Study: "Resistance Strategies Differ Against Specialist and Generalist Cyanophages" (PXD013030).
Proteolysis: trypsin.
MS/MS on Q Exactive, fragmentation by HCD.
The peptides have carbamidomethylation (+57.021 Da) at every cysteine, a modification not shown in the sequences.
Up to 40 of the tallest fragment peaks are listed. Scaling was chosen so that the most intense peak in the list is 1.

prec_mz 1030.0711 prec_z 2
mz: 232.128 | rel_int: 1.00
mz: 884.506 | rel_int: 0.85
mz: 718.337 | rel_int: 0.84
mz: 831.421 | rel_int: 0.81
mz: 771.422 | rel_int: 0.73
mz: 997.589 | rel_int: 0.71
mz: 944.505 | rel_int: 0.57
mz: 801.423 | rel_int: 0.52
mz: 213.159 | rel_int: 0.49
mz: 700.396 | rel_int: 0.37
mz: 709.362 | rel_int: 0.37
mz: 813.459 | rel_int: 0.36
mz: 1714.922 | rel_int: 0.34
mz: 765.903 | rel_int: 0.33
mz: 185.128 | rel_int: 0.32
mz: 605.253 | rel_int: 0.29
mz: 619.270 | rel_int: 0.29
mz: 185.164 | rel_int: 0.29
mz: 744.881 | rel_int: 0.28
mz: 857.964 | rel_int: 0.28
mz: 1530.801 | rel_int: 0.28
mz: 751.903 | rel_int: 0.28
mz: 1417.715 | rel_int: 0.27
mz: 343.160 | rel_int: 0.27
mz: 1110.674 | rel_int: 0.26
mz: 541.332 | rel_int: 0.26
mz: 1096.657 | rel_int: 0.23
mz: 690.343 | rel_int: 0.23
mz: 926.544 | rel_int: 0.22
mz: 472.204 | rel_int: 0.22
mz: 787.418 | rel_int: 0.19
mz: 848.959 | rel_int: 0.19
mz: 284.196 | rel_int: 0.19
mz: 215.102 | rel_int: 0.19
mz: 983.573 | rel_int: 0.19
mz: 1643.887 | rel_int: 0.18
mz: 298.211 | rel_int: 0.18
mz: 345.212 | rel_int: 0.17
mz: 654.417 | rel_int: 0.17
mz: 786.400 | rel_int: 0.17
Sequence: LGGDEFVLLTEKDILAIVN
Confidence: 0.99
Lower-ranked matches: none found
Molecular formula: C94H155N21O30 | Error: +1.3 ppm | Bond coverage: 11 of 18
Marked peaks: 232.128 = y2, 345.212 = y3, 343.160 = b4, 472.204 = b5, 619.270 = b6, 718.337 = b7, 831.421 = b8, 944.505 = b9, 1417.715 = b13, 709.362 = b13++, 1530.801 = b14, 765.903 = b14++, 1643.887 = b15, 1714.922 = b16, 857.964 = b16++, 215.102 = y2-NH3, 848.959 = b16-H2O++, 690.343 = a7, 185.128 = internal LA, 185.164 = internal VL-CO, 213.159 = internal VL, 284.196 = internal AIV, 298.211 = internal ILA